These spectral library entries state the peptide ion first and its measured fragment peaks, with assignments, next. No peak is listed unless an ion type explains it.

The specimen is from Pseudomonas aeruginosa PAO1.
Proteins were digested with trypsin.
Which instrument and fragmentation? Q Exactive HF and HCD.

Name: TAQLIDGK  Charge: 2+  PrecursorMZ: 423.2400
-----
mz: 129.102, int: 28 "y1-H2O"
mz: 130.086, int: 9 "y1-NH3"
mz: 145.097, int: 100 "a2"
mz: 147.113, int: 23 "y1"
mz: 155.081, int: 6 "b2-H2O"
mz: 173.092, int: 53 "b2"
mz: 200.102, int: 9 "AQ internal"
mz: 204.134, int: 41 "y2"
mz: 301.151, int: 15 "b3"
mz: 319.161, int: 28 "y3"
mz: 328.192, int: 17 "y6-H2O(2+)"
mz: 414.234, int: 14 "b4"
mz: 432.245, int: 26 "y4"
mz: 545.329, int: 42 "y5"
mz: 655.379, int: 17 "y6-H2O"
mz: 673.387, int: 44 "y6"
mz: 744.424, int: 16 "y7"
-----
Est. probability: 0.99